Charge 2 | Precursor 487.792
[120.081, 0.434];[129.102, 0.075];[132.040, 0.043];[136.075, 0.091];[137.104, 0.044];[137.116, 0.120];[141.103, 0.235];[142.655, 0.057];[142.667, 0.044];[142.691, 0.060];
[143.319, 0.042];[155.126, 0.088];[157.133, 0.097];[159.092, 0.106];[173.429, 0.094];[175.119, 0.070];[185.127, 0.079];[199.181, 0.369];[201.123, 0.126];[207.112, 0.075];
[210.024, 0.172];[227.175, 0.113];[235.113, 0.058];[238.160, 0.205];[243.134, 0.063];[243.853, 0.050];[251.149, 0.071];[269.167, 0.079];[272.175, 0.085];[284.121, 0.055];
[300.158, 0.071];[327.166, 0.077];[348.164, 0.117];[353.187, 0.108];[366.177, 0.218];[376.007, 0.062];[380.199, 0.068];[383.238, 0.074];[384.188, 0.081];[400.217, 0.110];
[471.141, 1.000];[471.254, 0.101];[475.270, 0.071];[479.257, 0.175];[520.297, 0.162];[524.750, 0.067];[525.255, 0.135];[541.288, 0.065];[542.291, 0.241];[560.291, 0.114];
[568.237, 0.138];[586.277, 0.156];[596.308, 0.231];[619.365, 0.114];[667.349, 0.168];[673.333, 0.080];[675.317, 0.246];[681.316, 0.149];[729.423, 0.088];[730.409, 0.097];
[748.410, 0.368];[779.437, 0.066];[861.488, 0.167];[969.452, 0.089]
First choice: ILEVHIDK(+8)
Confidence: 99%
Bond coverage: 6 of 7 | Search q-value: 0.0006 | Protein match: DnaJ homolog subfamily A member 1 (DNAJA1, P31689) | Residues: 207-214 | Taxon: Homo sapiens | Precursor neutral mass: 973.569 Da | Stretches of unproven order: I6-D7
Marked peaks: 137.116 -> y1-H2O, 155.126 -> y1, 199.181 -> a2, 227.175 -> b2, 383.238 -> y3, 520.297 -> y4, 619.365 -> y5, 748.410 -> y6, 861.488 -> y7

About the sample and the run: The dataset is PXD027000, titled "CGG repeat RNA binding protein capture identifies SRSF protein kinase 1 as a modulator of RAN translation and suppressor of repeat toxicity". The sample is from Homo sapiens. Sample details: strain: HEK293T; material: cells; extract: FLAG pull-down of PP7-tagged RNA. Protein cleavage by trypsin. Tandem mass spectra were obtained on Orbitrap Fusion by means of HCD fragmentation.